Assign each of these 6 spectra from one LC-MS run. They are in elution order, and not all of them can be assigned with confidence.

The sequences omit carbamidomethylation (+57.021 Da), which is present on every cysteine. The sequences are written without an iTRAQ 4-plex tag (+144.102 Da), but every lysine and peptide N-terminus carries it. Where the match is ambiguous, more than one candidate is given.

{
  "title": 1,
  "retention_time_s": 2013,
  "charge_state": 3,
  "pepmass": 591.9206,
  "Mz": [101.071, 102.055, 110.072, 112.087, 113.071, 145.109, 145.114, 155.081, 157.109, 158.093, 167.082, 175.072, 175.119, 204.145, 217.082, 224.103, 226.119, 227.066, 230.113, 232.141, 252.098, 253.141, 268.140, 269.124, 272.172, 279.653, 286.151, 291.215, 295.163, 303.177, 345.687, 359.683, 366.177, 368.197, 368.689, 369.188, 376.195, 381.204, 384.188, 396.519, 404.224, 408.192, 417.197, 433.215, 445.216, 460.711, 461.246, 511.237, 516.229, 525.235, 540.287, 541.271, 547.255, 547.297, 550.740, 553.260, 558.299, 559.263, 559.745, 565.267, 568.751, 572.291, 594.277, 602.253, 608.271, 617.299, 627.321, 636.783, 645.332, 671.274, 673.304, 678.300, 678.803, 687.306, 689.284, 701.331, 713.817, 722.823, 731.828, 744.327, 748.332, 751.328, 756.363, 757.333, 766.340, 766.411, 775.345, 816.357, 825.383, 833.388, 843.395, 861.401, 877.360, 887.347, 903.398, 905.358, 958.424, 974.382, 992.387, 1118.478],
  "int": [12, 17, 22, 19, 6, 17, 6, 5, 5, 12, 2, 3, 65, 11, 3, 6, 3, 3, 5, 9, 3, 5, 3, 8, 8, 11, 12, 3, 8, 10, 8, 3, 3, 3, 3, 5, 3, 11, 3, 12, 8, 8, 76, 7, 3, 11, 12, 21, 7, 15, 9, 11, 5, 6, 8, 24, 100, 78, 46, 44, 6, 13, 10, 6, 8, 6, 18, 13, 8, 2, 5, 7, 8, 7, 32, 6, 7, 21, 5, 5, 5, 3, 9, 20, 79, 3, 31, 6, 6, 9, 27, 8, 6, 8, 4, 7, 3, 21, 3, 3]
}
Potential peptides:
#1 SSGGREDSES[+79.9663]PGTQR, high
Monoisotopic mass: 1772.7448 Da | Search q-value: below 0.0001 | From protein: Jupiter microtubule associated homolog 1 (Jpt1, P97825)
Peak annotations:
558.299: y5
559.263: parent-H3PO4+++
417.197: b7++
175.119: y1
559.745: b10-H3PO4++
843.395: y8-H3PO4
722.823: y14-H3PO4++
112.087: R-NH3 immonium
627.321: y6-H3PO4
102.055: E immonium
145.109: whole tag
525.235: b9++
572.291: b5-NH3
636.783: b12-H3PO4++
286.151: y2-NH3
461.246: y4
158.093: y1-NH3
101.071: Q immonium
541.271: y5-NH3
460.711: b8++
279.653: y5++
204.145: a1
303.177: y2
833.388: b7
756.363: y7-H3PO4
232.141: b1
540.287: y5-H2O
295.163: b5++
404.224: y3
608.271: b11-H3PO4++
408.192: b7-H2O++
516.229: b9-H2O++
687.306: b13-H3PO4++
433.215: b4
701.331: b6-NH3
816.357: b7-NH3
230.113: internal TQ
157.109: y1-H2O
155.081: internal PG
903.398: b8-NH3
384.188: internal PGTQ
958.424: y9-H3PO4
1118.478: b10-H3PO4
217.082: internal SE
359.683: b6++
376.195: b3
671.274: y11++

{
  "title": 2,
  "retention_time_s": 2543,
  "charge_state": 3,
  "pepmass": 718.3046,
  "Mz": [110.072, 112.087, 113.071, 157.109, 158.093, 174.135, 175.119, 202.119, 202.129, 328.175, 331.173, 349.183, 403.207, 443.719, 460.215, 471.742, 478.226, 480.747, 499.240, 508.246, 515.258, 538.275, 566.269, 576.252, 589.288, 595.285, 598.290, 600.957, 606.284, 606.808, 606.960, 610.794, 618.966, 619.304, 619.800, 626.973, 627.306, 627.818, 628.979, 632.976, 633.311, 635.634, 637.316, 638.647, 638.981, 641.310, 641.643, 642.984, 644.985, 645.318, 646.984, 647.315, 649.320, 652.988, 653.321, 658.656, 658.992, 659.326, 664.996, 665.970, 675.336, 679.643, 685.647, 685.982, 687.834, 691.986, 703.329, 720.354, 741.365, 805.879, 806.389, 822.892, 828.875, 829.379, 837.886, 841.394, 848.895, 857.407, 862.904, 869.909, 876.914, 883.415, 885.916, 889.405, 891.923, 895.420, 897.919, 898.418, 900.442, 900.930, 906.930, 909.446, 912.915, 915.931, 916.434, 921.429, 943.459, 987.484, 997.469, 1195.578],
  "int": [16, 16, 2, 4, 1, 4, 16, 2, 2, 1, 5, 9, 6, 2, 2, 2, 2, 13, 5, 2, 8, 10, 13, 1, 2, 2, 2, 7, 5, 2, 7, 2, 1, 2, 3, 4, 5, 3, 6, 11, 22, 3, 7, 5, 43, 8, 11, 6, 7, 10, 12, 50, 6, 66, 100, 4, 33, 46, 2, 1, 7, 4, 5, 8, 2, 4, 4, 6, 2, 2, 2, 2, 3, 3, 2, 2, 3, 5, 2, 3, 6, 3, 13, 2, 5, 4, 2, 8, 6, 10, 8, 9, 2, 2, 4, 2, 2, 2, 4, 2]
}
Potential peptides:
#1 GGSGYHS[+79.9663]RS[+79.9663]PTRQESSR, fairly high
Monoisotopic mass: 2151.8970 Da | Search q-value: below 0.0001 | From protein: Serine/arginine repetitive matrix protein 2 (Srrm2, Q8BTI8)
Peak annotations:
110.072: H immonium
175.119: y1
112.087: R-NH3 immonium
480.747: y8++
566.269: b5
538.275: a5
349.183: y3
685.982: parent-H3PO4+++ 13C
515.258: y9-H3PO4++
675.336: a6
403.207: b4
685.647: parent-H3PO4+++
331.173: y3-H2O
606.284: y5
174.135: a1
157.109: y1-H2O
703.329: b6
478.226: y4
202.129: b1
943.459: y8-NH3
471.742: y8-H2O++
460.215: y4-H2O
328.175: b3-H2O
158.093: y1-NH3

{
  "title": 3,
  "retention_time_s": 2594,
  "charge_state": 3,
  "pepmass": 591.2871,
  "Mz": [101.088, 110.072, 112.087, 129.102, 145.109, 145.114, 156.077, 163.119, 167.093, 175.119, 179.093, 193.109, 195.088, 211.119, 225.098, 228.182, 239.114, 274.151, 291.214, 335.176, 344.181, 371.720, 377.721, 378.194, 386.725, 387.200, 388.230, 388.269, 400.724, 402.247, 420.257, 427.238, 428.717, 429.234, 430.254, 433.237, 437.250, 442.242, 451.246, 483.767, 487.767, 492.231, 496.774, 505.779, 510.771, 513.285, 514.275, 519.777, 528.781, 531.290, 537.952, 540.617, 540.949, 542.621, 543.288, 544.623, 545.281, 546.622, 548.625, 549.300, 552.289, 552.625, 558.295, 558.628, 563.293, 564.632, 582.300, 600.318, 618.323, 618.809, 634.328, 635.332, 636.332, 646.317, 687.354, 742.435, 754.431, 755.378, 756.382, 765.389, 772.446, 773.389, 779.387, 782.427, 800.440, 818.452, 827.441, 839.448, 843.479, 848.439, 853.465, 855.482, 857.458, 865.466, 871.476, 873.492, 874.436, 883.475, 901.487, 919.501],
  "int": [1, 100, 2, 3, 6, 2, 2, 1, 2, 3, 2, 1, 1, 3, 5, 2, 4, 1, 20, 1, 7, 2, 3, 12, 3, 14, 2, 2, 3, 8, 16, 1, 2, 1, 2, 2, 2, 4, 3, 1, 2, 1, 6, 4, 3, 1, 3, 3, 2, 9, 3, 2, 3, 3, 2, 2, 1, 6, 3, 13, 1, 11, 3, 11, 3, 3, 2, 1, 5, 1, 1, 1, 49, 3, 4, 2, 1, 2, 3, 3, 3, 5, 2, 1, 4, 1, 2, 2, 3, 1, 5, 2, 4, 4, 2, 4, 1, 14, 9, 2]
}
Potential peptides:
#1 ERTSS[+79.9663]LTHSEEK, low
#2 ERT[+79.9663]SSLTHSEEK, very low
#3 ERTS[+79.9663]SLTHSEEK, very low
The site of the modification is ambiguous.
From protein: Ran-binding protein 3 (Ranbp3, Q9CT10)
Peak annotations for the leading candidate:
110.072: H immonium
636.332: y4
291.214: y1
420.257: y2
387.200: y5++
549.300: y3
378.194: y5-H2O++
558.628: parent-H3PO4+++
531.290: y3-H2O
901.487: b7-H3PO4
402.247: y2-H2O
344.181: b5-H3PO4++
145.109: whole tag
618.323: y4-H2O
225.098: internal HS
773.389: y5
687.354: b5-H3PO4
239.114: internal TH
800.440: b6-H3PO4
519.777: b8-H3PO4++
451.246: b7-H3PO4++
400.724: b6-H3PO4++
563.293: b9-H3PO4++
514.275: b3-NH3
211.119: internal TH-CO
430.254: b2
428.717: y6-H2O++
528.781: y8-H3PO4++
112.087: R-NH3 immonium
755.378: y5-H2O
600.318: b4-H2O
274.151: b1
513.285: b3-H2O
874.436: y6

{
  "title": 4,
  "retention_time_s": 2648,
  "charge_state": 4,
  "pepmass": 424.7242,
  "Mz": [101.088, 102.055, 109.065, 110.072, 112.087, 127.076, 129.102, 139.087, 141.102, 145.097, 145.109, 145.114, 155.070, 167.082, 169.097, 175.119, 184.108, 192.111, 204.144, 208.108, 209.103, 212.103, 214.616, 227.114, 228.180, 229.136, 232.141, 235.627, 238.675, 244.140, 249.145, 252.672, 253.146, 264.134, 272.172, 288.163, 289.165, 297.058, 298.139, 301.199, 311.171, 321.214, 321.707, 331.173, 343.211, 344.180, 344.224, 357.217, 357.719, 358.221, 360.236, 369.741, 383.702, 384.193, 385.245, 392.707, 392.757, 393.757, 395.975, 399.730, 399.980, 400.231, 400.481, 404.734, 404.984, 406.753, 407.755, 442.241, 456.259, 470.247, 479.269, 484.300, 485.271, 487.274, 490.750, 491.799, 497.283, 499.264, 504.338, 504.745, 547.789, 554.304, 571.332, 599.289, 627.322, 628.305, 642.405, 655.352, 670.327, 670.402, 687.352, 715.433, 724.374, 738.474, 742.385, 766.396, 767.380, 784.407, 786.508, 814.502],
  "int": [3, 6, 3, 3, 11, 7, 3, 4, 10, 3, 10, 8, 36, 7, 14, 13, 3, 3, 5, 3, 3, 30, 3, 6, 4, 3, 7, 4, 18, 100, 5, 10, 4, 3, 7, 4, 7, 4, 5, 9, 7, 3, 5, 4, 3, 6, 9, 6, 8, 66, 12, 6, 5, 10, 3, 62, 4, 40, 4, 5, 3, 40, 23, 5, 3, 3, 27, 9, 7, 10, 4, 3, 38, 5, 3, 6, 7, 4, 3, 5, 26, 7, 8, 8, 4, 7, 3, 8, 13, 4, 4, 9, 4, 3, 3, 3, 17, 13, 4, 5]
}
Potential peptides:
#1 SKPNVPAESRS[+79.9663]R, low
#2 SKPNVPAES[+79.9663]RSR, low
The site of the modification is ambiguous.
From protein: Serine/arginine-rich splicing factor 4 (Srsf4, Q8VE97)
Peak annotations for the leading candidate:
244.140: y2-H3PO4
358.221: b4++
392.707: y7-H3PO4++
400.231: parent-H3PO4++++
212.103: internal PN
407.755: b5++
547.789: y10-H3PO4++
400.481: parent-H3PO4++++ 13C
169.097: internal PA
175.119: y1
784.407: y7-H3PO4
112.087: R-NH3 immonium
145.109: whole tag
141.102: internal PA-CO
252.672: b2++
442.241: y8-H3PO4++
715.433: b4
301.199: b3++
232.141: b1
311.171: internal PNV
344.180: y6-H3PO4++
102.055: E immonium
491.799: b7++
298.139: internal PAE
814.502: b5
204.144: a1
487.274: y4-H3PO4
499.264: y9-H3PO4++
687.352: y6-H3PO4
786.508: a5
504.338: b2
184.108: internal PN-CO
484.300: internal KPN

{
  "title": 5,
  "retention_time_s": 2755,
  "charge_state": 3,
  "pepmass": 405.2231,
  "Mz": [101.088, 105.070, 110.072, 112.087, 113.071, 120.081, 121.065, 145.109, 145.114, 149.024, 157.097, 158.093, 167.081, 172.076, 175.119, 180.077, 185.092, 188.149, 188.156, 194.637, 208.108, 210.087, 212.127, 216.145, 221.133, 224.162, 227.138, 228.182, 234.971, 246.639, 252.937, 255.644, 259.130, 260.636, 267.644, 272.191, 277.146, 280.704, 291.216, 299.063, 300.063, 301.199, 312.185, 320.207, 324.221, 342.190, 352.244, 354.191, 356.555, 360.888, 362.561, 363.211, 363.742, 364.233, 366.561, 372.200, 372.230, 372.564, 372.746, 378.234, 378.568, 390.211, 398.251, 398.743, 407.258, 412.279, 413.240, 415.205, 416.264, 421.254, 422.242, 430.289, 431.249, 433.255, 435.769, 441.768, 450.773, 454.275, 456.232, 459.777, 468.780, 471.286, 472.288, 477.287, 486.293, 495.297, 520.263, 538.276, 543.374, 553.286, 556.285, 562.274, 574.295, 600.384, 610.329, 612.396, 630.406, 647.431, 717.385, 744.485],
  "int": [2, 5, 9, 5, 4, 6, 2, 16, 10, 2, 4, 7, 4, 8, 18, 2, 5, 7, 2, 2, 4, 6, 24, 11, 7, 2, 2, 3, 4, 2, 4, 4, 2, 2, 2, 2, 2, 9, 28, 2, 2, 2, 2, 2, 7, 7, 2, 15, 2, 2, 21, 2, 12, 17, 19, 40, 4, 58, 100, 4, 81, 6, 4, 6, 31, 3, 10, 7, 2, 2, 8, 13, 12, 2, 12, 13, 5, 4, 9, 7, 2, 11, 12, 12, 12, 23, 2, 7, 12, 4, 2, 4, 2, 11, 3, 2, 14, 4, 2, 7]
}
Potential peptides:
#1 ASS[+79.9663]PSLRK, fairly high
#2 AS[+79.9663]SPSLRK, very low
The site of the modification is ambiguous.
Monoisotopic mass: 1212.6471 Da | From protein: LIM domain and actin-binding protein 1 (Lima1, Q9ERG0)
Peak annotations for the leading candidate:
372.746: y5++
372.564: parent-H3PO4+++
372.200: b3-H3PO4
407.258: y6-H3PO4++
291.216: y1
364.233: y5-NH3++
145.109: whole tag
630.406: y4-NH3
430.289: y2-NH3
363.742: y5-H2O++
543.374: y3-NH3
216.145: b1
413.240: b7-H3PO4++
280.704: y3++
744.485: y5
324.221: y4++
188.149: a1
450.773: y7-H3PO4++
112.087: R-NH3 immonium
185.092: internal PS
647.431: y4
157.097: internal PS-CO
167.081: internal PS-H2O
454.275: internal PSLR
224.162: y2++
556.285: b5-H3PO4
272.191: y3-NH3++

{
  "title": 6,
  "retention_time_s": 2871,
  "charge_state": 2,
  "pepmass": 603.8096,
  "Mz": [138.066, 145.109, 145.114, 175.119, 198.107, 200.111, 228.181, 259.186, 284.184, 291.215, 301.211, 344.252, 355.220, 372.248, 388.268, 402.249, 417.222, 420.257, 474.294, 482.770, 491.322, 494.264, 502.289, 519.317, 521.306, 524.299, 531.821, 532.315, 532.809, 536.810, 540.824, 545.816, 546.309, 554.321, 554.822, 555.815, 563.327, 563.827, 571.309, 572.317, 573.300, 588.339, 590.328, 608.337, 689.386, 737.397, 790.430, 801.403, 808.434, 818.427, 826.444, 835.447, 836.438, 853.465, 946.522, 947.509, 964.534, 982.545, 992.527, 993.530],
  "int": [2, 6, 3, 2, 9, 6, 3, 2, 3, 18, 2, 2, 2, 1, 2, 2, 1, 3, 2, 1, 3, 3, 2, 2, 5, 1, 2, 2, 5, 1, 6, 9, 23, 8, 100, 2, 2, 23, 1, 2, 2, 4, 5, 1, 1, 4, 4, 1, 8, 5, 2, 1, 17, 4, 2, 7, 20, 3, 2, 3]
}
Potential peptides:
#1 RAFS[+79.9663]TEK, high
Monoisotopic mass: 1205.6049 Da | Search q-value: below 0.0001 | From protein: Actin-related protein 10 (Actr10, Q9QZB7)
Peak annotations:
554.822: parent-H3PO4++
291.215: y1
808.434: y6-H3PO4
145.109: whole tag
521.306: y3
818.427: b6-H3PO4
590.328: y4-H3PO4
737.397: y5-H3PO4
588.339: b4-H3PO4
420.257: y2
491.322: a3
502.289: b3-NH3
519.317: b3
301.211: b1
402.249: y2-H2O
344.252: a2
355.220: b2-NH3
372.248: b2
689.386: b5-H3PO4

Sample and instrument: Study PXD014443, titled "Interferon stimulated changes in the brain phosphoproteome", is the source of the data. Sample species: Mus musculus. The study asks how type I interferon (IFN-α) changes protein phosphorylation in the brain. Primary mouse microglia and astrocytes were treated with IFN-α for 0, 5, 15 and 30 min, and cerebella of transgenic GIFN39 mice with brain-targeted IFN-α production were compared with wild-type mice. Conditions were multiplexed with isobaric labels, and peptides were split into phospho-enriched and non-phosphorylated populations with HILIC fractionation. Sample conditions: material: primary astrocytes; extract: singly phosphorylated peptides; fraction: 2. Proteins were digested with trypsin. The peptides were measured on Q Exactive.